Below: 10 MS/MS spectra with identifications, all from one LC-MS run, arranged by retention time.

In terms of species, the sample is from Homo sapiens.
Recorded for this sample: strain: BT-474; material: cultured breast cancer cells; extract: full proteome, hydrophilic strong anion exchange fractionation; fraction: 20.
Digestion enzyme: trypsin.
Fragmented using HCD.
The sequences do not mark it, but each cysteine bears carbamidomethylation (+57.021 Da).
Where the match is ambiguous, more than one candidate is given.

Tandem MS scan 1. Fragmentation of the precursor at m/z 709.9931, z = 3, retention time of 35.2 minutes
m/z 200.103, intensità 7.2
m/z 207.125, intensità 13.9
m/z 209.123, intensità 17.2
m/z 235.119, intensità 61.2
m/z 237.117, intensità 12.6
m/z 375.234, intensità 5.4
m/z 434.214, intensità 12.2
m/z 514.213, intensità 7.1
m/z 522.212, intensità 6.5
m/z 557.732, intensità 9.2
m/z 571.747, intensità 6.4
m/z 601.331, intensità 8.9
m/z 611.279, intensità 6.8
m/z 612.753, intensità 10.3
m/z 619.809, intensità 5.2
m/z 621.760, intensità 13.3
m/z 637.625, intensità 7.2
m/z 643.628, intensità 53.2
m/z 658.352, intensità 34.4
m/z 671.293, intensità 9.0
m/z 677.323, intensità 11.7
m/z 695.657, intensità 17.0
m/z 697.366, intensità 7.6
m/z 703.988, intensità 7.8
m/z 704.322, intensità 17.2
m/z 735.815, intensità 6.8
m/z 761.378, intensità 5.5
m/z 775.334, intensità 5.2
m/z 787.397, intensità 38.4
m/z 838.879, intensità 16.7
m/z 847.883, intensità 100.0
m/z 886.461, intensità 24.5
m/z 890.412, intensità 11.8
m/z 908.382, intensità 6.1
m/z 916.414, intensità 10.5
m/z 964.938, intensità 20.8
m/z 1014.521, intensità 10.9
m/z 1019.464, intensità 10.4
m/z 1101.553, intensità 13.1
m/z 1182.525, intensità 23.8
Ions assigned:
  375.234 y3+ +SLR
  601.331 y5+ +PE
  658.352 y6+ +G
  787.397 y7+ +E
  886.461 y8+ +V
  1014.521 y9+ +Q
  1101.553 y10+ +S
  619.809 y11++ +H
  677.323 y12++ +D
  847.883 y15++ +PED
  916.414 y16++ +H
  611.279 y16+++
  964.938 y17++ +P
  643.628 y17+++
  200.103 b2+ +(carb)-GV
  434.214 b4+ +PH
  775.334 b7+ +PED
  514.213 b9++ +DH
  557.732 b10++ +S
  621.760 b11++ +Q
  671.293 b12++ +V
  735.815 b13++ +E
  838.879 y15-H2O++
  612.753 b11-H2O++
  703.988 parent-H2O+++
  704.322 parent-NH3+++
  207.125 internal PH-CO
  235.119 internal PH
Best hit: (carb)-GVPHPEDDHSQVEGPESLR
Posterior probability: 99%
Mods: carbamylation on the N-terminus
Molecular formula: C88H134N28O34
Calculated mass: 2126.9617 Da
Source protein: Pyridoxal-dependent decarboxylase domain-containing protein 1 (PDXDC1, Q6P996)
Protein's organism: Homo sapiens

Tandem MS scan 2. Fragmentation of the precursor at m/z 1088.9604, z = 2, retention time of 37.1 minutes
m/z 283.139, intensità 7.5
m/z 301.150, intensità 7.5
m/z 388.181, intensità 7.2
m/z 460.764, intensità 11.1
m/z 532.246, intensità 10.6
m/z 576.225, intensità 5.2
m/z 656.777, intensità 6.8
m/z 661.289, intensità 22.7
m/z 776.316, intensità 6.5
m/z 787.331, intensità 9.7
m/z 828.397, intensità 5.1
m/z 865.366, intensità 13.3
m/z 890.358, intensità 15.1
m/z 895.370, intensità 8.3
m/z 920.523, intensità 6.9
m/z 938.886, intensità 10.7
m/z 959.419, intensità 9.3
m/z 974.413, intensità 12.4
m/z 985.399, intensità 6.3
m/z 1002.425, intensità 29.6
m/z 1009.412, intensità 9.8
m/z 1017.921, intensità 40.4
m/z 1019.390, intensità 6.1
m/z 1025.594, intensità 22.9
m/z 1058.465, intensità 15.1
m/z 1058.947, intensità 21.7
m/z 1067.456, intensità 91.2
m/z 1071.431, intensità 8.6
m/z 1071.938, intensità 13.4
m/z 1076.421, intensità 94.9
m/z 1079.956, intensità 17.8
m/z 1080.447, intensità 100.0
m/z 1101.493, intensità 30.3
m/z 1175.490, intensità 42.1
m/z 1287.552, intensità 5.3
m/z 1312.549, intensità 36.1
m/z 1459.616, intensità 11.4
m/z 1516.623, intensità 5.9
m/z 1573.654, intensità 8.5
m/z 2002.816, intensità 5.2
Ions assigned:
  532.246 y4+
  661.289 y5+ +E
  776.316 y6+ +D
  890.358 y7+ +N
  1076.421 y9+ +GE
  1175.490 y10+ +V
  1312.549 y11+ +H
  656.777 y11++
  1459.616 y12+ +F
  1573.654 y13+ +N
  787.331 y13++
  895.370 y15++ +SE
  938.886 y16++ +S
  974.413 y17++ +A
  1017.921 y18++ +S
  301.150 b3+ +(carb)-VSA
  388.181 b4+ +S
  865.366 b8+
  1002.425 b9+ +H
  1101.493 b10+ +V
  1287.552 b12+ +GE
  1516.623 b14+ +ND
  1009.412 y18-NH3++
  283.139 b3-H2O+
  985.399 b9-NH3+
  1079.956 parent-H2O++
  1080.447 parent-NH3++
Best hit: (carb)-VSASSENFHVGENDENQDR
Posterior probability: 99%
Mods: carbamylation on the N-terminus
Molecular formula: C86H129N29O38
Calculated mass: 2175.9053 Da
Source protein: Sodium- and chloride-dependent neutral and basic amino acid transporter B(0+) (SLC6A14, Q9UN76)
Protein's organism: Homo sapiens

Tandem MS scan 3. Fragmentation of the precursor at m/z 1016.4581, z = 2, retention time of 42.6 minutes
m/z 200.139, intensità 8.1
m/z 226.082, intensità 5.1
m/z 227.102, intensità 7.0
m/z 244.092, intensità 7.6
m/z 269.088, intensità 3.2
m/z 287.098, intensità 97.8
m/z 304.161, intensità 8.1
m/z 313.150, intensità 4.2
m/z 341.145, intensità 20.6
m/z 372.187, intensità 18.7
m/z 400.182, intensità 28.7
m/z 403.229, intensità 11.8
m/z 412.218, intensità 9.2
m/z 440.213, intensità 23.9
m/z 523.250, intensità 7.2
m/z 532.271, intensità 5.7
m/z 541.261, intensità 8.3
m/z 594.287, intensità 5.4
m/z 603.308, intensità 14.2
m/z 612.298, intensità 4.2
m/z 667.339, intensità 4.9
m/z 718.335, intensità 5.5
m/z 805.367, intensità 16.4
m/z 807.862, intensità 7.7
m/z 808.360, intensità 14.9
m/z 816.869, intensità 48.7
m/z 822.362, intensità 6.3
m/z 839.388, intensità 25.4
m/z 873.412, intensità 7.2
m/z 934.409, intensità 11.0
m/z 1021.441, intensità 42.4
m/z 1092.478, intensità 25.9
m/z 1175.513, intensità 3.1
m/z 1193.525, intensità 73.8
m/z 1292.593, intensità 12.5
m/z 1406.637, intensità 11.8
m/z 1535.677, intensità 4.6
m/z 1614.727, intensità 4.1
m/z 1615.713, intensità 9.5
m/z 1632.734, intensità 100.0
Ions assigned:
  304.161 y2+ +ER
  403.229 y3+ +V
  532.271 y4+ +E
  603.308 y5+ +A
  718.335 y6+ +D
  805.367 y7+ +S
  934.409 y8+ +E
  1021.441 y9+ +S
  1092.478 y10+ +A
  1193.525 y11+ +T
  1292.593 y12+ +V
  1406.637 y13+ +N
  1535.677 y14+ +E
  1632.734 y15+ +P
  816.869 y15++
  873.412 y16++ +L
  287.098 b2+ +(carb)-EN
  400.182 b3+ +L
  839.388 b7+
  1175.513 y11-H2O+
  1614.727 y15-H2O+
  1615.713 y15-NH3+
  807.862 y15-H2O++
  808.360 y15-NH3++
  269.088 b2-H2O+
  822.362 b7-NH3+
  372.187 a3+
  226.082 internal EN-H2O
  227.102 internal PE
  244.092 internal EN
  341.145 internal PEN
  440.213 internal PENV
  541.261 internal PENVT
  612.298 internal PENVTA
Best hit: (carb)-ENLPENVTASESDAEVER
Posterior probability: 99%
Mods: carbamylation on the N-terminus
Molecular formula: C81H130N24O37
Calculated mass: 2030.9029 Da
Source protein: NACHT, LRR and PYD domains-containing protein 2 (NLRP2, Q9NX02)
Protein's organism: Homo sapiens

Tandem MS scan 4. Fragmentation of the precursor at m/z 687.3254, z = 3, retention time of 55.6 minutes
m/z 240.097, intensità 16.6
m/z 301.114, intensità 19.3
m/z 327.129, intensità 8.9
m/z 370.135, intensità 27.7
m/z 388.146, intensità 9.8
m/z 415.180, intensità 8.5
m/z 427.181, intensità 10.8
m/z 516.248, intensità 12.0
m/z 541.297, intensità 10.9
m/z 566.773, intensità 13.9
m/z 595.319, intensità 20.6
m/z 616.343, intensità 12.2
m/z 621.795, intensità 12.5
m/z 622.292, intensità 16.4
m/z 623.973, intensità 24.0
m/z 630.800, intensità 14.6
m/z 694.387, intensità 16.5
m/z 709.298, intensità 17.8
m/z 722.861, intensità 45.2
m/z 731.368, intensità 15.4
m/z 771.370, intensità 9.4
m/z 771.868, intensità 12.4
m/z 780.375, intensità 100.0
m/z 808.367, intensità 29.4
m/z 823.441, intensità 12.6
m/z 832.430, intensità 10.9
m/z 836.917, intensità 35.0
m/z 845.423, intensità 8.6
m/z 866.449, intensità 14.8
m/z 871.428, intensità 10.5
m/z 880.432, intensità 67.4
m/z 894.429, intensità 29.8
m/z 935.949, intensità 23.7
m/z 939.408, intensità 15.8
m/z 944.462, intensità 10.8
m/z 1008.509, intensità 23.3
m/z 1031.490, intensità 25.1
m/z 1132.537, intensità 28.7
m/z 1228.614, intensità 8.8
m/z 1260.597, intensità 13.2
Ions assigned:
  616.343 y5+
  731.368 y6+ +D
  894.429 y7+ +Y
  1031.490 y8+ +H
  516.248 y8++
  1132.537 y9+ +T
  566.773 y9++
  1260.597 y10+ +Q
  630.800 y10++
  722.861 y12++ +AL
  780.375 y13++ +D
  836.917 y14++ +L
  880.432 y15++ +S
  944.462 y16++ +Q
  301.114 b2+ +(carb)-EQ
  388.146 b3+ +S
  621.795 y10-H2O++
  622.292 y10-NH3++
  771.370 y13-H2O++
  771.868 y13-NH3++
  871.428 y15-H2O++
  935.949 y16-NH3++
  370.135 b3-H2O+
Best hit: (carb)-EQSLDALQTHYDELQAR
Posterior probability: 99%
Mods: carbamylation on the N-terminus
Molecular formula: C86H134N26O33
Calculated mass: 2058.9607 Da
Source protein: Golgin subfamily A member 3 (GOLGA3, Q08378)
Protein's organism: Homo sapiens

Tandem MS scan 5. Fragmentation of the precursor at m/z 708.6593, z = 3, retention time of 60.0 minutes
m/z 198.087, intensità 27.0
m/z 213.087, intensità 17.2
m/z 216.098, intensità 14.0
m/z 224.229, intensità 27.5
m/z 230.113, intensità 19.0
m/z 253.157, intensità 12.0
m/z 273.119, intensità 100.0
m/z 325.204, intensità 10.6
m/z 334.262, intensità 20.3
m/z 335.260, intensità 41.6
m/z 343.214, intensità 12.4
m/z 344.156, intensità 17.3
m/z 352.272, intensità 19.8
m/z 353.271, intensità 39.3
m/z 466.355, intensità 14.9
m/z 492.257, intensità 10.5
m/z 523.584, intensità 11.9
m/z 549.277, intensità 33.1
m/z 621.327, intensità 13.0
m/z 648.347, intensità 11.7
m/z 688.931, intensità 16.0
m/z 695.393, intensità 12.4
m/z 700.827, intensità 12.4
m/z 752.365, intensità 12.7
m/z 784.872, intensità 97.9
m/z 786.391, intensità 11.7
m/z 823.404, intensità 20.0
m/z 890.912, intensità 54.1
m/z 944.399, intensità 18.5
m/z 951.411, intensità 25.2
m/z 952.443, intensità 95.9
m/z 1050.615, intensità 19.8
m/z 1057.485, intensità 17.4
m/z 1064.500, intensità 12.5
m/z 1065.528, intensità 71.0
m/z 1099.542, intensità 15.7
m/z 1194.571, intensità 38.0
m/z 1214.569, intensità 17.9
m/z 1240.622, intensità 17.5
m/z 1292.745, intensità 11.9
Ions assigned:
  492.257 y4+
  549.277 y5+ +G
  648.347 y6+ +V
  1099.542 y9+ +WQH
  1214.569 y10+ +D
  700.827 y11++ +W
  784.872 y13++ +PA
  890.912 y15++ +PD
  216.098 b2+ +(carb)-TA
  273.119 b3+ +G
  344.156 b4+ +A
  198.087 b2-H2O+
Best hit: (carb)-TAGAPDPAWDWQHVGPGYR
Posterior probability: 99%
Mods: carbamylation on the N-terminus
Molecular formula: C96H130N28O28
Calculated mass: 2122.9609 Da
Source protein: Nucleolar protein 3 (NOL3, O60936)
Protein's organism: Homo sapiens

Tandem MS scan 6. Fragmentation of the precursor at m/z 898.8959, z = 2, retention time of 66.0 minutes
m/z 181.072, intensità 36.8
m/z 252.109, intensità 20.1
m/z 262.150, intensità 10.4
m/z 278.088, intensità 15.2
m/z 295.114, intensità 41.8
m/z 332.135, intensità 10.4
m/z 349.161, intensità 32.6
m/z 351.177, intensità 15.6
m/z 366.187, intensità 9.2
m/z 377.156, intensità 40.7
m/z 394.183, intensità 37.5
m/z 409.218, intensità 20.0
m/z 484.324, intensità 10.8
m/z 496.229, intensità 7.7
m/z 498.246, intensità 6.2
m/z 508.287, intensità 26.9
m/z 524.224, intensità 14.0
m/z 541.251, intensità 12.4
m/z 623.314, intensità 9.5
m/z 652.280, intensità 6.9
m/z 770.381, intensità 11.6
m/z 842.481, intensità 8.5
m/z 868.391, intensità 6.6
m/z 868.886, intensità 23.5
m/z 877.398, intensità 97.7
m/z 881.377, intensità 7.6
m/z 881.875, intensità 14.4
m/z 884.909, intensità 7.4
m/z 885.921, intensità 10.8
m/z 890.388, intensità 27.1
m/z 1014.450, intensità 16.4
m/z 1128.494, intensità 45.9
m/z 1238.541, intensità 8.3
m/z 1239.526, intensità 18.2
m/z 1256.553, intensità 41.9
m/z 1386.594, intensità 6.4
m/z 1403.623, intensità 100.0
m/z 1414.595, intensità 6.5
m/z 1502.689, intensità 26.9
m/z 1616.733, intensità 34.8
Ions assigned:
  262.150 y2+ +SR
  409.218 y3+ +F
  508.287 y4+ +V
  623.314 y5+ +D
  770.381 y6+ +F
  1014.450 y8+ +DE
  1128.494 y9+ +N
  1256.553 y10+ +Q
  1403.623 y11+ +F
  1502.689 y12+ +V
  1616.733 y13+ +N
  181.072 b1+ +(carb)-H
  295.114 b2+ +N
  394.183 b3+ +V
  541.251 b4+ +F
  1238.541 y10-H2O+
  1239.526 y10-NH3+
  1386.594 y11-NH3+
  278.088 b2-NH3+
  377.156 b3-NH3+
  524.224 b4-NH3+
  652.280 b5-NH3+
  366.187 a3+
  890.388 parent-NH3++
Best hit: (carb)-HNVFQNDEFDVFSR
Posterior probability: 99%
Mods: carbamylation on the N-terminus
Molecular formula: C79H109N23O26
Calculated mass: 1795.7914 Da
Source protein: Activating signal cointegrator 1 complex subunit 2 (ASCC2, Q9H1I8)
Protein's organism: Homo sapiens

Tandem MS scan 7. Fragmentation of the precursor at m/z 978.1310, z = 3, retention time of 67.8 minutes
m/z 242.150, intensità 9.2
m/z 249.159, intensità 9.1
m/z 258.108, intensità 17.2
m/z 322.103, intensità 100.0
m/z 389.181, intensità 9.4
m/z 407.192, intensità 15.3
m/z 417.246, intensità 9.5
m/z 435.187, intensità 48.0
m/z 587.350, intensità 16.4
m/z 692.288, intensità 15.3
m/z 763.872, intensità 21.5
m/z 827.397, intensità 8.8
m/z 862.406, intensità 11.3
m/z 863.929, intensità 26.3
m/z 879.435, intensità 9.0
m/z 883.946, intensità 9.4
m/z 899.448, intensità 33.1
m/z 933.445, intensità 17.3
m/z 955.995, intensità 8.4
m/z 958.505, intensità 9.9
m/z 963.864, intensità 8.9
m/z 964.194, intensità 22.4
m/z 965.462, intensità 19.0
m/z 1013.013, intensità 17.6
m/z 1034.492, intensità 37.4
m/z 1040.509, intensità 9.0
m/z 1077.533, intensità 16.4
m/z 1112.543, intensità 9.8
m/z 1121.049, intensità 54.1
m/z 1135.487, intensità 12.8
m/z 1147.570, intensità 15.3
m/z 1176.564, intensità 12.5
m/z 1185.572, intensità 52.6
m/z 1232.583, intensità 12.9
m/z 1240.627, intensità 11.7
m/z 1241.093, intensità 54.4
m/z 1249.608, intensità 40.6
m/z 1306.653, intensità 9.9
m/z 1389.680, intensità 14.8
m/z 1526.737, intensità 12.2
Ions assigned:
  417.246 y3+ +LER
  587.350 y5+ +AV
  862.406 y7+ +CD
  933.445 y8+ +A
  1034.492 y9+ +T
  1147.570 y10+ +I
  1389.680 y12+ +NQ
  1526.737 y13+ +H
  763.872 y13++
  863.929 y15++ +SL
  899.448 y16++ +A
  955.995 y17++ +I
  1013.013 y18++ +N
  1077.533 y19++ +E
  1121.049 y20++ +S
  1185.572 y21++ +E
  1249.608 y22++ +Q
  322.103 b2+ +(carb)-DY
  435.187 b3+ +I
  692.288 b5+ +QE
  1135.487 b9+
  1112.543 y20-NH3++
  1176.564 y21-H2O++
  1241.093 y22-NH3++
  407.192 a3+
  242.150 internal IQ
  258.108 internal QE
Best hit: (carb)-DYIQESENIASLHNQITACDAVLER
Posterior probability: 99%
Mods: carbamylation on the N-terminus
Molecular formula: C122H194N36O46S
Calculated mass: 2931.3669 Da
Source protein: Vacuolar protein sorting-associated protein 52 homolog (VPS52, Q8N1B4)
Protein's organism: Homo sapiens

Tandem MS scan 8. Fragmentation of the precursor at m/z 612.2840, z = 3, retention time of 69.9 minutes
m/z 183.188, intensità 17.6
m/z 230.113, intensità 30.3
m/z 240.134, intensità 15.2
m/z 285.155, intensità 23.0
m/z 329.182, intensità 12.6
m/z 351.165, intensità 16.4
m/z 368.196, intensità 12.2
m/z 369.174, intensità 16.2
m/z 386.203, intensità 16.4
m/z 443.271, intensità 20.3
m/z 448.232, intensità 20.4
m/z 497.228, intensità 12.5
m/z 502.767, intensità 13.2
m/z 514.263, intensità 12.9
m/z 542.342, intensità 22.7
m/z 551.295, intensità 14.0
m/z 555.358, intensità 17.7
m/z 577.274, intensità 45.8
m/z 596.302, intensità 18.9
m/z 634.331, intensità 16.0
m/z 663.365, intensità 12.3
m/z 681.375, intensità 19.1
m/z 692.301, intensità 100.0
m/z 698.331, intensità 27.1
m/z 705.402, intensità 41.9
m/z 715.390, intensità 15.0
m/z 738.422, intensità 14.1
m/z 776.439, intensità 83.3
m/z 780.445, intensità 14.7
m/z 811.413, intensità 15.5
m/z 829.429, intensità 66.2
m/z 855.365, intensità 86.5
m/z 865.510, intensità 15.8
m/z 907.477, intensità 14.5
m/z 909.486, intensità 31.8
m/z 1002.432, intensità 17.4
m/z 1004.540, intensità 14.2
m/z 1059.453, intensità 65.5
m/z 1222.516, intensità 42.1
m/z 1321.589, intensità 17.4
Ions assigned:
  448.232 y3+ +CLR
  577.274 y4+ +E
  692.301 y5+ +D
  855.365 y6+ +Y
  1002.432 y7+ +F
  1059.453 y8+ +G
  1222.516 y9+ +Y
  1321.589 y10+ +V
  285.155 b2+ +(carb)-QI
  386.203 b3+ +T
  514.263 b4+ +Q
  368.196 b3-H2O+
  369.174 b3-NH3+
  596.302 b5-NH3+
  230.113 internal TQ
  329.182 internal TQV
Best hit: (carb)-QITQVYGFYDECLR
Posterior probability: 99%
Mods: carbamylation on the N-terminus
Molecular formula: C81H119N21O26S
Calculated mass: 1833.8356 Da

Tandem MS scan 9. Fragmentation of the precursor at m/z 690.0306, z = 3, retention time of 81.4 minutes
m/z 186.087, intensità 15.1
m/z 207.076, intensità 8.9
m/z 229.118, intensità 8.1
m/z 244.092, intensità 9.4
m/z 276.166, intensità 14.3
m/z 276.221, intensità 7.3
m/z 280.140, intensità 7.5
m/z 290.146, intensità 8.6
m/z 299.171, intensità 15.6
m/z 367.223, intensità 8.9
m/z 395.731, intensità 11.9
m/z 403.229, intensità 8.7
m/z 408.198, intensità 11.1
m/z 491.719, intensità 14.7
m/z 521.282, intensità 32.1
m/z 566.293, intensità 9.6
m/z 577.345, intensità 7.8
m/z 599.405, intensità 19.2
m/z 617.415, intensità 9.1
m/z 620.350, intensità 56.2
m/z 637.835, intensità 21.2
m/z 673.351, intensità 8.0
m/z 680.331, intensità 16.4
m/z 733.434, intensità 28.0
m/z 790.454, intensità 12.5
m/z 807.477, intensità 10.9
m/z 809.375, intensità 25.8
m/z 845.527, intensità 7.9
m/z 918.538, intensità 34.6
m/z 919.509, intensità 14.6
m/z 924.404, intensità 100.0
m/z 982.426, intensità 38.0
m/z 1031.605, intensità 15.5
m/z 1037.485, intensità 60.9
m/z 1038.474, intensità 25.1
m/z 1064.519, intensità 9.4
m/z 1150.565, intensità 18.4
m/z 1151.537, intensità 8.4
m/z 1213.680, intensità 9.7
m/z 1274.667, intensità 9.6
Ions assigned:
  290.146 y2+ +DR
  403.229 y3+ +L
  566.293 y4+ +Y
  680.331 y5+ +N
  809.375 y6+ +E
  924.404 y7+ +D
  1037.485 y8+ +I
  1150.565 y9+ +L
  280.140 b2+ +(carb)-HV
  408.198 b3+ +Q
  521.282 b4+ +L
  620.350 b5+ +V
  733.434 b6+ +L
  367.223 b6++
  790.454 b7+ +G
  395.731 b7++
  1031.605 b9+ +QL
  186.087 internal GQ
  229.118 internal ID
  244.092 internal EN
  299.171 internal LGQ
Best hit: (carb)-HVQLVLGQLIDENYLDR
Posterior probability: 99%
Mods: carbamylation on the N-terminus
Molecular formula: C91H146N26O29
Calculated mass: 2067.0749 Da
Source protein: E3 UFM1-protein ligase 1 (UFL1, O94874)
Protein's organism: Homo sapiens

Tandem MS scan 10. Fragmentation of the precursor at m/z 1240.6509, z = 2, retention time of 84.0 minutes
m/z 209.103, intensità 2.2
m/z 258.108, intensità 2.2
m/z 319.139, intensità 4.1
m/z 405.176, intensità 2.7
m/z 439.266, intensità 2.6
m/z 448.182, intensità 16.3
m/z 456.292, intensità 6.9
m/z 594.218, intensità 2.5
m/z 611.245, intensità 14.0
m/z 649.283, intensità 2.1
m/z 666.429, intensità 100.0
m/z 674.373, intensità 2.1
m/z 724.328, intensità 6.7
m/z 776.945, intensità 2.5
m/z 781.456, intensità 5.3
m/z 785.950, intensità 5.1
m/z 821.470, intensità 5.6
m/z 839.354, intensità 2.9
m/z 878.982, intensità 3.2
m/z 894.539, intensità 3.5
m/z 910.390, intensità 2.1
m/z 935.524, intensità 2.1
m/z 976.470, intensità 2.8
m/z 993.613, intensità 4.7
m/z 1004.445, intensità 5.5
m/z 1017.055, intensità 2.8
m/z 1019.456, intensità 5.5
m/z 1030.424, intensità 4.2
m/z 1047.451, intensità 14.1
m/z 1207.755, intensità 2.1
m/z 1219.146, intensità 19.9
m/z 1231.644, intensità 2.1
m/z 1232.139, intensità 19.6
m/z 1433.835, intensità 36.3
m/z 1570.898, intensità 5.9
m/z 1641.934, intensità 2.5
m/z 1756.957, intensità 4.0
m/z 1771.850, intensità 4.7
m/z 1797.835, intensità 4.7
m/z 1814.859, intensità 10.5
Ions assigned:
  456.292 y4+
  666.429 y6+ +PL
  781.456 y7+ +D
  894.539 y8+ +L
  993.613 y9+ +V
  1433.835 y13+
  1570.898 y14+ +H
  785.950 y14++
  1641.934 y15+ +A
  821.470 y15++
  1756.957 y16+ +D
  878.982 y16++
  935.524 y17++ +I
  1017.055 y18++ +Y
  319.139 b2+ +(carb)-FQ
  448.182 b3+ +E
  611.245 b4+ +Y
  724.328 b5+ +I
  839.354 b6+ +D
  910.390 b7+ +A
  1047.451 b8+ +H
  1814.859 b15+
  439.266 y4-NH3+
  776.945 y14-H2O++
  594.218 b4-NH3+
  1030.424 b8-NH3+
  1797.835 b15-NH3+
  1019.456 a8+
  1231.644 parent-H2O++
  1232.139 parent-NH3++
  209.103 internal AH
  258.108 internal QE
Best hit: (carb)-FQEYIDAHPETIVLDPLPAIR
Posterior probability: 99%
Mods: carbamylation on the N-terminus
Molecular formula: C114H174N28O34
Calculated mass: 2479.2747 Da
Source protein: Inositol-tetrakisphosphate 1-kinase (ITPK1, Q13572)
Protein's organism: Homo sapiens